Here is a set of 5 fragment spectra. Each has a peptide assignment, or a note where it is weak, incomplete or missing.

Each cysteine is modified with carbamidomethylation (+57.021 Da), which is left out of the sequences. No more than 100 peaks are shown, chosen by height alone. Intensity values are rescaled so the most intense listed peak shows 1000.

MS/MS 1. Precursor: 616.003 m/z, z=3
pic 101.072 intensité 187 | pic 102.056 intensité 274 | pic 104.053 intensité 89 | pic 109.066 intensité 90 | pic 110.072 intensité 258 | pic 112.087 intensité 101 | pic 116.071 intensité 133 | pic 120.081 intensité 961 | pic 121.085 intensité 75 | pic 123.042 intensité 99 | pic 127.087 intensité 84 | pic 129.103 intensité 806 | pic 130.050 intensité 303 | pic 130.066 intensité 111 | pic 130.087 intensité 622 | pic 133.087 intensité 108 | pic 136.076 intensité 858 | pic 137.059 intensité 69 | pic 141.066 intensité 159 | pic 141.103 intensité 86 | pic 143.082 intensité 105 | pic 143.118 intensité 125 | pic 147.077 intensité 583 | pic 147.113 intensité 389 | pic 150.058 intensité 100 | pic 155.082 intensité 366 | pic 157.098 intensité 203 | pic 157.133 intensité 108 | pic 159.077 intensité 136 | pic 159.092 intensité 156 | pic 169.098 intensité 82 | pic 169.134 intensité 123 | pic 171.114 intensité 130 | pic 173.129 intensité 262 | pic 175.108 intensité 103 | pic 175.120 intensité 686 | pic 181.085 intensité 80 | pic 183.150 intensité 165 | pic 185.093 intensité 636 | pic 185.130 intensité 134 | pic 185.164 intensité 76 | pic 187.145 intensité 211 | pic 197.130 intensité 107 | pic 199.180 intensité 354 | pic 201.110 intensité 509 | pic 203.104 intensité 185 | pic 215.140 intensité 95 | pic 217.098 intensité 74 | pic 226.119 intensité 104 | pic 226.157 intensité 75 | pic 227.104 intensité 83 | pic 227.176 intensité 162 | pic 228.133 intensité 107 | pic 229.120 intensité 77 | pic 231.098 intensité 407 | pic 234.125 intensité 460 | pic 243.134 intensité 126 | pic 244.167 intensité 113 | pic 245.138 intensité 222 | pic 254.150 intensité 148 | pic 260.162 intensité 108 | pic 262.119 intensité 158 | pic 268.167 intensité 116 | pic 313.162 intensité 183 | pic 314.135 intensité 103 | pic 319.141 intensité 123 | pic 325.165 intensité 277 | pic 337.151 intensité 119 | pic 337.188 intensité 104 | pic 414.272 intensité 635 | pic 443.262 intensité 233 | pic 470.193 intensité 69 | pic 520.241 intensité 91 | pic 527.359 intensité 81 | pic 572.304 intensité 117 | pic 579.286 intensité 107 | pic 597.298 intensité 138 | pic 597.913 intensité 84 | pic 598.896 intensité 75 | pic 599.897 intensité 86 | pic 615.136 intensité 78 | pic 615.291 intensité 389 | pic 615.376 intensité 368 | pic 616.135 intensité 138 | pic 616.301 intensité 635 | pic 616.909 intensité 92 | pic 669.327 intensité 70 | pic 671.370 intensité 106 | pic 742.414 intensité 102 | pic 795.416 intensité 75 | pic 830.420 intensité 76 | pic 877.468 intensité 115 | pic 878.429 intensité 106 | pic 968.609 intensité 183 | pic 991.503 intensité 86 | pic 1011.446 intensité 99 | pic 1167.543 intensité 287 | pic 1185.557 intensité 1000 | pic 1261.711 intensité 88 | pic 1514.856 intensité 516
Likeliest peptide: unidentified
Observed mass: 1844.987 Da

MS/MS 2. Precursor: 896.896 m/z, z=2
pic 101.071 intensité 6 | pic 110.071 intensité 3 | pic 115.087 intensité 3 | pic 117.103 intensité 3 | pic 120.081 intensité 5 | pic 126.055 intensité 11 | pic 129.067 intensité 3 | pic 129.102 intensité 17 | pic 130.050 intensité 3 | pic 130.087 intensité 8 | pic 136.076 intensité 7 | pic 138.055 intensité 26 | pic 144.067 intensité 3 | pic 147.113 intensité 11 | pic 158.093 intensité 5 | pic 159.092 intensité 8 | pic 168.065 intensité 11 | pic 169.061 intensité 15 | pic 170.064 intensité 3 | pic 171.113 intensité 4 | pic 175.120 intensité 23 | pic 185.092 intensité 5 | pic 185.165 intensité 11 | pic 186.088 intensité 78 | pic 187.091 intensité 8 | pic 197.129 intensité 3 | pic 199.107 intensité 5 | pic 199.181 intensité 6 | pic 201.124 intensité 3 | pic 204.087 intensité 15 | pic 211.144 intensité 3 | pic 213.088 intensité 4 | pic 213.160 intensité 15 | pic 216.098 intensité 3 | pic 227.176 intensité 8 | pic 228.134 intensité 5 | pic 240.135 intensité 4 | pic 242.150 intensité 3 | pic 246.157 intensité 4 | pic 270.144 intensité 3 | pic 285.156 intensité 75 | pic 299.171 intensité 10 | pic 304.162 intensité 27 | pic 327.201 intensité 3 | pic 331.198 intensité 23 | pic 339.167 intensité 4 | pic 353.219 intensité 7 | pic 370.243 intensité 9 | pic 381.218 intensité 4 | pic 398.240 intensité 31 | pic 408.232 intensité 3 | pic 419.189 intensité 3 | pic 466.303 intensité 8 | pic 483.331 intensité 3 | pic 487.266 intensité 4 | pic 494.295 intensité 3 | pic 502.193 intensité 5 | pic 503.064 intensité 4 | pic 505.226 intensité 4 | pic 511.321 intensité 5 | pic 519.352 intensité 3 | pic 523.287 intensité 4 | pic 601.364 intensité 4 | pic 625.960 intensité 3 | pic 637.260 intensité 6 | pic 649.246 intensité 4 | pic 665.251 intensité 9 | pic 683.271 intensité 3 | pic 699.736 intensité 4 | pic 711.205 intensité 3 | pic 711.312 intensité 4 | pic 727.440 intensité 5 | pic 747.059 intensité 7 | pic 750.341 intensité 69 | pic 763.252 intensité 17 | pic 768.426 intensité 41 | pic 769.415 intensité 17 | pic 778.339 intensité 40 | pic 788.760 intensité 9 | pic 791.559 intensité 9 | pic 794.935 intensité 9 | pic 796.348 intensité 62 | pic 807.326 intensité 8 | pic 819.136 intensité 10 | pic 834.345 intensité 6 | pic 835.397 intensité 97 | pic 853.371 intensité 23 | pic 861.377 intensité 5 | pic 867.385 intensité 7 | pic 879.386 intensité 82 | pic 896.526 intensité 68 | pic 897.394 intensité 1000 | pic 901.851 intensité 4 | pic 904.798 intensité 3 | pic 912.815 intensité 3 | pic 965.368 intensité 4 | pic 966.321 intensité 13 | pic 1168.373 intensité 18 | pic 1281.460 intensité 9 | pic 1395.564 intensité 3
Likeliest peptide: GQVIIISDSDDDDDER with an M+1 precursor (99%)
From protein: Probable helicase senataxin (SETX, Q7Z333) | Location: 1011-1026 | Observed mass: 1791.777 Da (M+1 peak)
Annotated peaks:
- 101.071: imm(Q)
- 158.093: a(2)
- 169.061: b(2)-NH3
- 170.064: b(2)-NH3 isotope
- 175.120: y(1)
- 186.088: b(2)
- 187.091: b(2) isotope
- 285.156: b(3)
- 304.162: y(2)
- 370.243: a(4)
- 381.218: b(4)-NH3
- 398.240: b(4)
- 419.189: y(3)
- 483.331: a(5)
- 494.295: b(5)-NH3
- 511.321: b(5)
- 649.246: y(5)
- 966.321: y(8)
- 1168.373: y(10)
- 1281.460: y(11)

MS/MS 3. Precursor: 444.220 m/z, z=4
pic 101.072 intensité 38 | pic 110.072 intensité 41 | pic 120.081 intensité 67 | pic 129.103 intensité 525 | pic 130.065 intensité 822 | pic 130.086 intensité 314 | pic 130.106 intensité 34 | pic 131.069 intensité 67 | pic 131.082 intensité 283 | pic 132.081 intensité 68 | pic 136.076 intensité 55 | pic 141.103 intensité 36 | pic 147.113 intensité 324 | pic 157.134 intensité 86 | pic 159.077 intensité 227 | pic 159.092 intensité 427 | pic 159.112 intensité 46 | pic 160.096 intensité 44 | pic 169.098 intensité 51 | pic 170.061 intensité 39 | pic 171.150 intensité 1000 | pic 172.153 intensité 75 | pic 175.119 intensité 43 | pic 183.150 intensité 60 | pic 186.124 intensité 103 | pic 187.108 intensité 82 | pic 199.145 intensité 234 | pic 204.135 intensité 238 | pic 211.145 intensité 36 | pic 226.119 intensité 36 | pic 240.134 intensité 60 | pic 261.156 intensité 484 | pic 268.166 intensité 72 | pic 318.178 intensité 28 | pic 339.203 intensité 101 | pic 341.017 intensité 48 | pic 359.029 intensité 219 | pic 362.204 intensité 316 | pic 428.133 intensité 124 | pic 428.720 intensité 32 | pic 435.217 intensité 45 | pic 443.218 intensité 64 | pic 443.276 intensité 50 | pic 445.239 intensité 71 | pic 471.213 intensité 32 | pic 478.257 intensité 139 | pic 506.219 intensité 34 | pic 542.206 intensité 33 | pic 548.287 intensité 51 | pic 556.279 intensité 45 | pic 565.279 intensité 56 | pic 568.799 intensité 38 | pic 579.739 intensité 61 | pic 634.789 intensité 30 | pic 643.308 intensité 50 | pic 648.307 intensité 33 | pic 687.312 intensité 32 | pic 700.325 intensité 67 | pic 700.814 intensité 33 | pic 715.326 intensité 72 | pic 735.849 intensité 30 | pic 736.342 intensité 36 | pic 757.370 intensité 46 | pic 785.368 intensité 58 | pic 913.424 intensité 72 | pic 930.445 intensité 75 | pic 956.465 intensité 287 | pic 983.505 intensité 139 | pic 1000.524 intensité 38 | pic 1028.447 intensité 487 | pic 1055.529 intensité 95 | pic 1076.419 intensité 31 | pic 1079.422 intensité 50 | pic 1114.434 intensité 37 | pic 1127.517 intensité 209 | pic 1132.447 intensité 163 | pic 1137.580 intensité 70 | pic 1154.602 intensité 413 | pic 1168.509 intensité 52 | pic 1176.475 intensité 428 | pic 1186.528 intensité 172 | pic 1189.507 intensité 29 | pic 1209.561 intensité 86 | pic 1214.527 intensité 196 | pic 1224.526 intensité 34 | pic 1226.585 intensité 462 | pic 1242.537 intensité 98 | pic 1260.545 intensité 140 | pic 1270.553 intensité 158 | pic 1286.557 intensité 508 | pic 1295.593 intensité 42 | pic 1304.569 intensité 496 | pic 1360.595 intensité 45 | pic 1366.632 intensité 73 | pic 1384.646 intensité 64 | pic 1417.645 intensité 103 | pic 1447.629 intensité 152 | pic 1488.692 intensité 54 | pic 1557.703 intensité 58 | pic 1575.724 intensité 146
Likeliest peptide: unassigned
Observed mass: 1772.851 Da

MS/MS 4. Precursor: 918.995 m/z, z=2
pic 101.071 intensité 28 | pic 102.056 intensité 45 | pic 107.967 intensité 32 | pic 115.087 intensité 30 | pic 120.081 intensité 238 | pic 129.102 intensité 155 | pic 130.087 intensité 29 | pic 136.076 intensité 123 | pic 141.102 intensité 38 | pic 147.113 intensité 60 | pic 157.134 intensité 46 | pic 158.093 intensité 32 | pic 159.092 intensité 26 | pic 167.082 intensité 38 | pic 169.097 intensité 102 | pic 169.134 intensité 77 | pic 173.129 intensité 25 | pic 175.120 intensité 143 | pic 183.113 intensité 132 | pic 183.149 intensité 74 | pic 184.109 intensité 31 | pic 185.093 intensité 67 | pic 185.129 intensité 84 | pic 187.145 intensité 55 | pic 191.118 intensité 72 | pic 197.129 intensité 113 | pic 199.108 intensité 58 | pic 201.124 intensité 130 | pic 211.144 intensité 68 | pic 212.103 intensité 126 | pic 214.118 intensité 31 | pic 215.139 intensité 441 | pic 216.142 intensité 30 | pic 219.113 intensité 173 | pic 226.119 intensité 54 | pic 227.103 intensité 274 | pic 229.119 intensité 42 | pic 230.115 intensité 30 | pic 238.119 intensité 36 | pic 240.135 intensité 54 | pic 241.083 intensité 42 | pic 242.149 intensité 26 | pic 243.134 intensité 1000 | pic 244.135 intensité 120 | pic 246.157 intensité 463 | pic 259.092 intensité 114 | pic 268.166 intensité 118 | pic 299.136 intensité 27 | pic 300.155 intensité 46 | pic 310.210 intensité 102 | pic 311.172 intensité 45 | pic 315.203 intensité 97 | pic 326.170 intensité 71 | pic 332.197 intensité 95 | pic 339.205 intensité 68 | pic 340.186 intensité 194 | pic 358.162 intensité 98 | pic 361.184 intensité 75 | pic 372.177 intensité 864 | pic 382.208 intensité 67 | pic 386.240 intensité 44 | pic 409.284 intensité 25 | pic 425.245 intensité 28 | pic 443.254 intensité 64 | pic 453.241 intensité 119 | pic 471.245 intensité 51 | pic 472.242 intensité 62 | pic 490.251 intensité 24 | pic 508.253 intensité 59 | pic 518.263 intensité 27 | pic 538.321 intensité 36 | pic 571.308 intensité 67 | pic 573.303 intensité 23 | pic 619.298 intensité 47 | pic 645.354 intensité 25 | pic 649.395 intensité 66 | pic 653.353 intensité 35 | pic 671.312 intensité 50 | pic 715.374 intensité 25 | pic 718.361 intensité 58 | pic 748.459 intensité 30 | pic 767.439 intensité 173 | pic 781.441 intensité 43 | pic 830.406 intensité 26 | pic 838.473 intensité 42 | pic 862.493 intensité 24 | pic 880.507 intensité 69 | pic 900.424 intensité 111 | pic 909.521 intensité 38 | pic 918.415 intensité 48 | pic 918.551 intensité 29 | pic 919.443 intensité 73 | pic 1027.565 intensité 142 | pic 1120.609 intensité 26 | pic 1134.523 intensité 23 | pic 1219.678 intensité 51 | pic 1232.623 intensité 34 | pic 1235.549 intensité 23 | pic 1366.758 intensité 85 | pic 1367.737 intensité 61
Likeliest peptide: IEEVPELPLVVEDKVE (80%)
Observed mass: 1835.975 Da
Annotated peaks:
- 102.056: imm(E)
- 215.139: a(2)
- 216.142: a(2) isotope
- 229.119: y(2)-H2O
- 243.134: b(2)
- 244.135: b(2) isotope
- 310.210: internal PLV
- 326.170: internal EVP
- 340.186: internal PEL
- 358.162: internal EEV
- 372.177: b(3)
- 409.284: internal PLVV
- 443.254: a(4)
- 471.245: b(4)
- 472.242: y(4)-H2O
- 490.251: y(4)
- 538.321: internal PLVVE
- 619.298: y(5)
- 649.395: internal PELPLV
- 653.353: internal PLVVED
- 718.361: y(6)
- 1027.565: y(9)
- 1366.758: y(12)

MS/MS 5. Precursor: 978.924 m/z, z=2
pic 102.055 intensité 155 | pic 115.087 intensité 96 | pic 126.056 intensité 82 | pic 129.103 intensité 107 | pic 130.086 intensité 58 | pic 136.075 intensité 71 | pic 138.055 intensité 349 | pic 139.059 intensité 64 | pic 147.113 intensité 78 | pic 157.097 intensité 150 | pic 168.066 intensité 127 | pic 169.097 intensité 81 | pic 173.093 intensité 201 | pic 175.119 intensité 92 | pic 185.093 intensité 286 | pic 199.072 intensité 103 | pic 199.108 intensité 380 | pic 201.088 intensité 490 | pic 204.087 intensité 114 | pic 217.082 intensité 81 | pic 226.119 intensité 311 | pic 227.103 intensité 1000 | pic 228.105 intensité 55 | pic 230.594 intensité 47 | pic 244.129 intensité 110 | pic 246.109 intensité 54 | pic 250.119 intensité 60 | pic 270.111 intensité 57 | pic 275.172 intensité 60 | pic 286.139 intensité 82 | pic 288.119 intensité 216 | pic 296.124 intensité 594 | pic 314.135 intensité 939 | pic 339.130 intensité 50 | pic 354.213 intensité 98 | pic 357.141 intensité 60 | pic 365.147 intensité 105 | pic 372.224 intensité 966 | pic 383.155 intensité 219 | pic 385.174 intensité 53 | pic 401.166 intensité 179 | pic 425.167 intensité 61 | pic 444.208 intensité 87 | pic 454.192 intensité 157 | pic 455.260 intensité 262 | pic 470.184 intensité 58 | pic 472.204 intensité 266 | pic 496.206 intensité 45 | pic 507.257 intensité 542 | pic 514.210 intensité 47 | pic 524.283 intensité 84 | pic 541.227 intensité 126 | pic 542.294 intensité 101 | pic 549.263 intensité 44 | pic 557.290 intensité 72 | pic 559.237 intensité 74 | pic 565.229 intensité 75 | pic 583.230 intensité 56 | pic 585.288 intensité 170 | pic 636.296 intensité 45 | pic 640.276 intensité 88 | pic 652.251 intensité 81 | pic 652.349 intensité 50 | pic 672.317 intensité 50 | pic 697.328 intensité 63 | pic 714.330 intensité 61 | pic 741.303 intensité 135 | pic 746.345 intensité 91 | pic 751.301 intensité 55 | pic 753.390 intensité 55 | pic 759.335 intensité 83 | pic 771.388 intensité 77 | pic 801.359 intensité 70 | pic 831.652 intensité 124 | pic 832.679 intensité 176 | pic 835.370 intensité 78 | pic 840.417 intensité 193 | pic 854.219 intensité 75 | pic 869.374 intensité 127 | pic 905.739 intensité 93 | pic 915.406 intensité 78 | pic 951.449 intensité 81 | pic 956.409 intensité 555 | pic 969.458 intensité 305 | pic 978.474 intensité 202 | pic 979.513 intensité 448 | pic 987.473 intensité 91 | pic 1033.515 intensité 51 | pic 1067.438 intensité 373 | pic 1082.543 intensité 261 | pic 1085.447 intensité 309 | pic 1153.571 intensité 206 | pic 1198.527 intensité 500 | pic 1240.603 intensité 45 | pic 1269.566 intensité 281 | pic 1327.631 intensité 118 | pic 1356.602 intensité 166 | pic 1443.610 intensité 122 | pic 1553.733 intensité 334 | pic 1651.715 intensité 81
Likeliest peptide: AESPESSAIESTQST(+79.97)PQK (90%); alternatively AESPESSAIESTQS(+79.97)TPQK (10%)
From protein: Sister chromatid cohesion protein PDS5 homolog B (PDS5B, Q9NTI5) | Location: 1356-1373 | Observed mass: 1955.833 Da
Annotated peaks (best match):
- 102.055: imm(E)
- 129.103: y(1)-H2O
- 130.086: y(1)-NH3
- 147.113: y(1)
- 173.093: a(2)
- 201.088: b(2)
- 246.109: internal SSA
- 270.111: b(3)-H2O
- 275.172: y(2)
- 288.119: b(3)
- 296.124: internal ESP-H2O
- 314.135: internal ESP
- 354.213: y(3)-H2O
- 372.224: y(3)
- 385.174: b(4)
- 401.166: internal SPES
- 455.260: y(4)-H3PO4
- 472.204: internal PESSA
- 496.206: b(5)-H2O
- 514.210: b(5)
- 542.294: y(5)-H3PO4
- 583.230: b(6)-H2O
- 585.288: internal PESSAI
- 640.276: y(5)
- 741.303: b(8)-H2O
- 751.301: y(6)-NH3
- 771.388: y(7)-H3PO4
- 835.370: y(15)++
- 869.374: y(7)
- 956.409: y(8)
- 987.473: y(9)-H3PO4
- 1067.438: y(9)-H2O
- 1085.447: y(9)
- 1198.527: y(10)
- 1269.566: y(11)
- 1356.602: y(12)
- 1443.610: y(13)
- 1651.715: y(15)-H2O

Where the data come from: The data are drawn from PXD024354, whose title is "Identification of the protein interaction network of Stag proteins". The sample is from Homo sapiens. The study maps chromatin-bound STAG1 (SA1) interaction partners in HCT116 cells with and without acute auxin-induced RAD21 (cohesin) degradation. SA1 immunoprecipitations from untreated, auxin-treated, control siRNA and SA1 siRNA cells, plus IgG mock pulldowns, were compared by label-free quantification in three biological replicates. Digestion of the proteins employed trypsin. Instrument | Q Exactive. Peaks come from MaxQuant's processed lists, in which most multiply charged fragments are given as 1+.